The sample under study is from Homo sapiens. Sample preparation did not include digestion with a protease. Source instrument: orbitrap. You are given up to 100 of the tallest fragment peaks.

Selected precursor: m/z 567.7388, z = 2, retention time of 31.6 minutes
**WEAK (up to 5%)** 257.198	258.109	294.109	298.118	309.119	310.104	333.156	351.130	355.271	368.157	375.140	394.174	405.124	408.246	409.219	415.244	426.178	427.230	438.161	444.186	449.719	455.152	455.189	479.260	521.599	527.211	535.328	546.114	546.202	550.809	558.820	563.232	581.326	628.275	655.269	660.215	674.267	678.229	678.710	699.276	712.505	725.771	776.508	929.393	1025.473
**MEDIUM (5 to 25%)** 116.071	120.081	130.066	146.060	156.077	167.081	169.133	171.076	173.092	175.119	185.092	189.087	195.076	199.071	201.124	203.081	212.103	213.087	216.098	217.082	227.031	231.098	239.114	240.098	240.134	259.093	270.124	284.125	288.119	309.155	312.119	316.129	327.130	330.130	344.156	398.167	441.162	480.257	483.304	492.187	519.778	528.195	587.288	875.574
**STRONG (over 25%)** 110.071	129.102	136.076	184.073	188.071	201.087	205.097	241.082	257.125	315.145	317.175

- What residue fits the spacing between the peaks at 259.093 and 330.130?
  The spacing comes out at 71.037. That corresponds to alanine (A), residue mass 71.037.

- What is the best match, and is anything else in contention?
  EEAESQQQW
Confidence: 99%
Other contenders: nothing close

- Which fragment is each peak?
  205.097 y1; 231.098 a2; 241.082 b2-H2O; 259.093 b2; 312.119 b3-H2O; 315.145 y2-H2O; 316.129 y2-NH3; 330.130 b3; 333.156 y2; 441.162 b4-H2O; 444.186 y3-NH3; 528.195 b5-H2O; 546.202 b5; 674.267 b6

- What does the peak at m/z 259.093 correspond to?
  Ion: b2. m/z: 259.093. Corresponds to the first 2 residues (EE), charge 1+.

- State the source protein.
  Spectrin beta chain, non-erythrocytic 1 (SPTBN1, Q01082), residues 2111 to 2119.

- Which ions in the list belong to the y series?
  y1 and y2.

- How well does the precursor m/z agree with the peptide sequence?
  Taking 567.7385 as the calculated m/z, the error equals +0.5 ppm.